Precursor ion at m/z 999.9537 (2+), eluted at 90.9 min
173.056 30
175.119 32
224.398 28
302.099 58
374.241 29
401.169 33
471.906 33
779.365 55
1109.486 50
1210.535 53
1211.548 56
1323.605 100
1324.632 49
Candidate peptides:
1. GDEVFQLTSQDGDFGVER, high, 90%
Modified residues: none
Theoretical neutral mass: 1997.8967 Da
Bonds covered: 8 of 17
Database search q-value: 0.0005
Protein match: ATP synthase gamma chain, chloroplastic (THAPSDRAFT_40156, B8C0W4)
Position in protein: 253-270
Neutral mass: 1997.893 Da
Residues the ladder does not order: G1-D2, F5-Q6, S9-D11, G12-E17
Peak labels: {"1323.61": "y12", "302.10": "b3", "1211.55": "y11 iso1", "779.37": "y7", "1210.54": "y11", "1109.49": "y10", "401.17": "b4", "175.12": "y1", "173.06": "b2"}

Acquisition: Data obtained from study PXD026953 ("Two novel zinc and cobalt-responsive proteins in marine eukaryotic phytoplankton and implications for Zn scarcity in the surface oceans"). Recorded for this sample: organism: Thalassiosira pseudonana; strain: CCMP1335; material: whole cells; treatment: cobalt added (no zinc); time: log phase; medium: EDTA-buffered trace metal seawater medium. enzyme=trypsin. Measurements were performed with Q Exactive as the instrument.